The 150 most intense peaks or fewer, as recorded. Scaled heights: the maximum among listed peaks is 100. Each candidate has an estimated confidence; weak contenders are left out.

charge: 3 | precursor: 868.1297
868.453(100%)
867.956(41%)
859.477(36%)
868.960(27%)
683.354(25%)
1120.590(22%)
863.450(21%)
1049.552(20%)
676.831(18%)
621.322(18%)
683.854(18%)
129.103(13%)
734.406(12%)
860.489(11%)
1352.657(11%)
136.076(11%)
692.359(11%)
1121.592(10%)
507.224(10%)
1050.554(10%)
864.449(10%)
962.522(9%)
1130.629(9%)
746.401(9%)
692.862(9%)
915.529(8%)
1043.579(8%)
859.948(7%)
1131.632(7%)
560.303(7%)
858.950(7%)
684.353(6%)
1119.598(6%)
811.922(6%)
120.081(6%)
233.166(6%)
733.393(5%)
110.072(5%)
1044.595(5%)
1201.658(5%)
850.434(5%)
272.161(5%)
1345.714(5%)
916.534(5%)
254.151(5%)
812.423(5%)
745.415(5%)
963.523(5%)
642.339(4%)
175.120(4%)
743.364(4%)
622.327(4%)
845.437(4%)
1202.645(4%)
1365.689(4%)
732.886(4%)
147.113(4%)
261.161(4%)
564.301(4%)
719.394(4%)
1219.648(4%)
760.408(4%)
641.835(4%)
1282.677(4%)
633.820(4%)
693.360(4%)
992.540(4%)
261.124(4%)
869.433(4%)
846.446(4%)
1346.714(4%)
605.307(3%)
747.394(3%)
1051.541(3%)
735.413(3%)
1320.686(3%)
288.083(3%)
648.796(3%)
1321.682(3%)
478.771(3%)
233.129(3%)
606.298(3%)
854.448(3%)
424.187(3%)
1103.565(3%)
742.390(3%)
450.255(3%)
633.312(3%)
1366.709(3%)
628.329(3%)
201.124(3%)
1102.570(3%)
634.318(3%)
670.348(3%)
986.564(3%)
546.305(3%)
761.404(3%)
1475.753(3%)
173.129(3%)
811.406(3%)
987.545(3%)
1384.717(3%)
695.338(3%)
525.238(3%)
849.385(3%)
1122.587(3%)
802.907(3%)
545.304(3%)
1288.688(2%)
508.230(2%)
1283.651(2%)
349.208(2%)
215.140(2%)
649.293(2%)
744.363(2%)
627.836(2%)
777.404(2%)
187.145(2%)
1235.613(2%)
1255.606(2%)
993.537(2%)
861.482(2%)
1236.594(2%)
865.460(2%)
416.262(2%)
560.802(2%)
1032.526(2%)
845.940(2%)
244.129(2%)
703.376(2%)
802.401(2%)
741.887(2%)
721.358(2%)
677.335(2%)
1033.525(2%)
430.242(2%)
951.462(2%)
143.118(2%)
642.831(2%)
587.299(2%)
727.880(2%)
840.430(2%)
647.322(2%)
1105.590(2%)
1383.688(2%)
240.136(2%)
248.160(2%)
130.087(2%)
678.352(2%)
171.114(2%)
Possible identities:
1. VGPNQHILPYYTVASVELGNTTTK	99%
Chemical formula: C117H184N30O37 | Error: +9.0 ppm | Intensity explained: 48% | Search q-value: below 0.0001 | Order not fixed by the main ion series: V1-P3, N4-H6
Annotated peaks: 110.072 imm. H, 129.103 a(2), 130.087 y(1)-NH3, 136.076 imm. Y, 143.118 int(VA-CO), 147.113 y(1), 171.114 int(VA), 173.129 int(TV-CO), 201.124 int(TV), 233.129 int(PY-CO), 248.160 y(2), 254.151 b(3), 261.124 int(PY), 272.161 int(TVA), 349.208 y(3), 424.187 int(PYY), 430.242 b(8)^2+, 450.255 y(4), 478.771 b(9)^2+, 525.238 int(PYYT), 560.303 b(10)^2+, 560.802 b(10)^2+ isotope, 564.301 y(5), 621.322 y(6), 622.327 y(6) isotope, 633.312 b(6), 641.835 b(11)^2+, 642.339 b(11)^2+ isotope, 683.354 b(12)-H2O^2+, 683.854 b(12)-H2O^2+ isotope, 684.353 b(12)-H2O^2+ 2nd isotope, 692.359 b(12)^2+, 692.862 b(12)^2+ isotope, 693.360 b(12)^2+ 2nd isotope, 695.338 int(PYYTVA), 732.886 b(13)-H2O^2+, 733.393 b(13)-H2O^2+ isotope, 734.406 y(7), 735.413 y(7) isotope, 741.887 b(13)^2+, 742.390 y(14)^2+, 746.401 b(7), 777.404 b(14)^2+, 811.922 b(15)-H2O^2+, 812.423 b(15)-H2O^2+ isotope, 845.437 y(8)-H2O, 846.446 y(8)-H2O isotope, 859.477 b(8), 863.450 y(8), 864.449 y(8) isotope, 962.522 y(9), 963.523 y(9) isotope, 1032.526 y(10)-NH3, 1033.525 y(10)-NH3 isotope, 1049.552 y(10), 1050.554 y(10) isotope, 1102.570 b(10)-NH3, 1103.565 y(11)-NH3, 1119.598 b(10), 1120.590 y(11), 1121.592 y(11) isotope, 1122.587 y(11) 2nd isotope, 1201.658 y(12)-H2O, 1219.648 y(12), 1365.689 b(12)-H2O

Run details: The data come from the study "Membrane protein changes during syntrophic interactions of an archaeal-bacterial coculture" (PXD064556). Species listed for the study: Nitratidesulfovibrio vulgaris str. Hildenborough and Methanococcus maripaludis S2. The peptides come from proteins digested with trypsin. Spectra from Orbitrap Exploris 480, fragmentation method HCD.